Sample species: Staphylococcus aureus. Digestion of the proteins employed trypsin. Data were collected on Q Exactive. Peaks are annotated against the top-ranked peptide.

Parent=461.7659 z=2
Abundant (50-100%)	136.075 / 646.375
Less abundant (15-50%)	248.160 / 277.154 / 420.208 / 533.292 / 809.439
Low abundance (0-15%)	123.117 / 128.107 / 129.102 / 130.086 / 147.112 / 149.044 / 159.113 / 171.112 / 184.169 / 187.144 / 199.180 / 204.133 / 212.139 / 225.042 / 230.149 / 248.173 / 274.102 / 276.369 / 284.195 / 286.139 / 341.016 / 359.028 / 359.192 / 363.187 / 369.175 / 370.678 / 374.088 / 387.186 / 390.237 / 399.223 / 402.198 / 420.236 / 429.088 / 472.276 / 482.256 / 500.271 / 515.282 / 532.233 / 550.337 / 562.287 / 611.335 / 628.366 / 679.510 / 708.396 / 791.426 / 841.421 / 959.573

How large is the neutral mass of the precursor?
Computed: 921.517 Da. Method: (m/z − 1.00728) × 2.

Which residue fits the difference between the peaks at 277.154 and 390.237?
Observed difference: 113.083. Matching residue: leucine or isoleucine (L/I). Residue mass: 113.084.

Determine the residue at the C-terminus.
Lysine, symbol K.

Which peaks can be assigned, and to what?
147.11 (y1 +K), 248.16 (y2 +T), 363.19 (y3 +D), 420.21 (y4 +G), 533.29 (y5 +I), 646.38 (y6 +L), 809.44 (y7 +Y), 277.15 (b2 +LY), 390.24 (b3 +L), 129.10 (y1-H2O), 130.09 (y1-NH3), 230.15 (y2-H2O), 402.20 (y4-H2O), 515.28 (y5-H2O), 628.37 (y6-H2O), 791.43 (y7-H2O), 171.11 (internal IG), 274.10 (internal GDT), 284.20 (internal LIG), 286.14 (internal IGD), 387.19 (internal IGDT), 399.22 (internal LIGD), 136.08 (Y immonium)

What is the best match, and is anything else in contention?
LYLIGDTK
ID confidence: 99%

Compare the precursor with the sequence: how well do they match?
With a calculated m/z of 461.7658, the error comes to +0.1 ppm.

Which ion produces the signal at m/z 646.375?
It is y6 at m/z 646.375: the last 6 residues (LIGDTK), charge 1+.

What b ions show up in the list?
b2 and b3.

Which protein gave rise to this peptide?
Phosphoribosylformylglycinamidine synthase subunit PurL (purL, P65900), residues 574 to 581.